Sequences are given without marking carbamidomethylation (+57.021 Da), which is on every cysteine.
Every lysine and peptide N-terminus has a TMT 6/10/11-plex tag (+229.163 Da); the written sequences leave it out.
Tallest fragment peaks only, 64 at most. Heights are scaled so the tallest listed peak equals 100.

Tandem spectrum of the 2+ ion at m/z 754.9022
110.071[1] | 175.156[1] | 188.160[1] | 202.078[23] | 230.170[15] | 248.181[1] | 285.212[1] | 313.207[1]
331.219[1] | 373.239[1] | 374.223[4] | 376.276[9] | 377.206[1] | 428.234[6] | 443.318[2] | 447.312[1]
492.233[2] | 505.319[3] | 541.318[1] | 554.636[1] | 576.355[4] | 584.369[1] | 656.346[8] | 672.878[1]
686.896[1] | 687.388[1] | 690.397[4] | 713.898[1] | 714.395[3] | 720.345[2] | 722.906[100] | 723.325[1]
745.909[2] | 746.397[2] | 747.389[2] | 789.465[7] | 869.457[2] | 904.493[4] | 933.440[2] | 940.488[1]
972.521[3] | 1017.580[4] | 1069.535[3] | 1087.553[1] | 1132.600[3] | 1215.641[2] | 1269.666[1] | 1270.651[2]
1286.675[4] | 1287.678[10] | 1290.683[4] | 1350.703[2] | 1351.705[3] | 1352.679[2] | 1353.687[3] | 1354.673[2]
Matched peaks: 230.170 = tag ion, 376.276 = y1, 377.206 = b1, 428.234 = b2-CH4SO, 492.233 = b2, 505.319 = y2, 541.318 = b3-CH4SO, 576.355 = y3, 656.346 = b4-CH4SO, 690.397 = y4, 720.345 = b4, 722.906 = precursor-CH4SO 2+, 745.909 = precursor-H2O 2+, 746.397 = precursor-NH3 2+, 789.465 = y5, 869.457 = b6-CH4SO, 904.493 = y6, 940.488 = b7-CH4SO, 1017.580 = y7, 1069.535 = b8-CH4SO, 1132.600 = y8
Possible peptides:
#1 M(ox)DIDVNAEK - almost certain, 99%
Modified residues: oxidation on M1
Precursor mass error: -3.9 ppm
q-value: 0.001
Precursor neutral mass: 1507.790 Da

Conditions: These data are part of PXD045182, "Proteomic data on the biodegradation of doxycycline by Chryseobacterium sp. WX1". The sample material stems from Chryseobacterium sp. P567. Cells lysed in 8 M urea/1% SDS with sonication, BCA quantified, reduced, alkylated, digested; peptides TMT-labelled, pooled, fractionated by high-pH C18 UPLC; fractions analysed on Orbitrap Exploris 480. Sample details: strain: WX1; material: cells; time: 24 h; medium: doxycycline degradation medium. Cleavage enzyme: trypsin. Tandem mass spectra were obtained on Orbitrap Exploris 480 by means of HCD fragmentation.